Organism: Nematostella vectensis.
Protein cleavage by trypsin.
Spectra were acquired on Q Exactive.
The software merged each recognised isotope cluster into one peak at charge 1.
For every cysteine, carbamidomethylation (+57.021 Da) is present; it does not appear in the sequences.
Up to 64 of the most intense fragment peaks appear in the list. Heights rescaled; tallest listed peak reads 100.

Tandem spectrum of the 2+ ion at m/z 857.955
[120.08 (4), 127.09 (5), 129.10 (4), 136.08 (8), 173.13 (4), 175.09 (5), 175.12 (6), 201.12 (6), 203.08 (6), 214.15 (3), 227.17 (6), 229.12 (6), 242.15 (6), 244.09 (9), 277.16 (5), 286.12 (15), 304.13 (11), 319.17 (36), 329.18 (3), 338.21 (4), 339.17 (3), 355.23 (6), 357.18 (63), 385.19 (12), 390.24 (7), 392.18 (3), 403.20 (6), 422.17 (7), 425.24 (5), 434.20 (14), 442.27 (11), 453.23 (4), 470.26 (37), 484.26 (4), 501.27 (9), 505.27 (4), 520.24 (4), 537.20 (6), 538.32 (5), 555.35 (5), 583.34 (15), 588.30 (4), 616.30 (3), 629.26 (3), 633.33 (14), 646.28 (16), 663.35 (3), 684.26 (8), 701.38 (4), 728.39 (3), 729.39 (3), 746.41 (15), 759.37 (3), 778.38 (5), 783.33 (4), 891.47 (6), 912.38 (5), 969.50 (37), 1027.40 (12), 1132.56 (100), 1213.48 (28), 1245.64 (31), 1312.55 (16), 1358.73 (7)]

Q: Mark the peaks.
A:
y1 +R: 175.12
y3 +GS: 319.17
y4 +D: 434.20
y6 +PD: 646.28
y7 +L: 759.37
y9 +IP: 969.50
y10 +Y: 1132.56
y11 +I: 1245.64
y12 +L: 1358.73
b2 +LD: 229.12
b3 +Q: 357.18
b4 +L: 470.26
b5 +I: 583.34
b6 +Y: 746.41
y6-NH3: 629.26
b3-H2O: 339.17
b4-NH3: 453.23
b6-H2O: 728.39
b6-NH3: 729.39
a2: 201.12
a3: 329.18
a4: 442.27
a5: 555.35
int(QL-CO): 214.15
int(LI): 227.17
int(QL): 242.15
int(DQ): 244.09
int(IY): 277.16
int(QLI): 355.23
int(LIY): 390.24
immonium Y: 136.08

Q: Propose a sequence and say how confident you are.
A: LDQLIYIPLPDDGSR
Probability: 99%

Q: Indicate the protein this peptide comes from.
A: vesicle-fusing ATPase (NEMVEDRAFT_v1g190325, A7SJ61), residues 634 to 648.

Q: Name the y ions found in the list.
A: y1, y3, y4, y6, y7, y9, y10, y11 and y12.

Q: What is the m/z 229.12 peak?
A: m/z 229.12 is labelled b2, which refers to the first 2 residues (LD), charge 1+.